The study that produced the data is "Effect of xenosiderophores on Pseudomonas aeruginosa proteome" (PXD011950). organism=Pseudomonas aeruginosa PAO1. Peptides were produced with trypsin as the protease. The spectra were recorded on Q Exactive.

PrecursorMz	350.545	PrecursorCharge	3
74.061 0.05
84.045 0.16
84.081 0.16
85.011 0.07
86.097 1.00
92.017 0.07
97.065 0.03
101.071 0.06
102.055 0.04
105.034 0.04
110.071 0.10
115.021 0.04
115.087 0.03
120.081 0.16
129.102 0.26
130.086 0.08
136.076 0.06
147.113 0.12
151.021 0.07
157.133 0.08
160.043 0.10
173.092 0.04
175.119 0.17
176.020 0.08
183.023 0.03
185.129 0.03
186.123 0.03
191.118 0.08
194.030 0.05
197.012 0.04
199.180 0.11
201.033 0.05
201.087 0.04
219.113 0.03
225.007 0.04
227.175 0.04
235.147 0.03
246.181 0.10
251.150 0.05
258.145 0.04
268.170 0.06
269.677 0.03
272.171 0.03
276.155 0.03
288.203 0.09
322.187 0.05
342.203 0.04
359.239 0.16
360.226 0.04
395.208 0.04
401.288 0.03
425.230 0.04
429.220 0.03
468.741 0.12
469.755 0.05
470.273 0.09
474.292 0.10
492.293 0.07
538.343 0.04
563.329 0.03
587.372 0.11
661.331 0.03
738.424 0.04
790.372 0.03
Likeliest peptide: ALHLGAQAIR
Probability: 99%
Modified residues: none
Intensity explained: 40%
Bonds covered: 7 of 9
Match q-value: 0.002
Species: Pseudomonas aeruginosa
Precursor neutral mass: 1048.613 Da
Order not fixed by the main ion series: A1-L2, L4-G5
Assignments: [(84.045, "imm(Q-NH3)"), (86.097, "imm(L/I)"), (101.071, "imm(Q)"), (110.071, "imm(H)"), (157.133, "a2+"), (175.119, "y1+"), (185.129, "b2+"), (288.203, "y2+"), (322.187, "b3+"), (359.239, "y3+"), (470.273, "y4-NH3+"), (492.293, "b5+"), (563.329, "b6+")]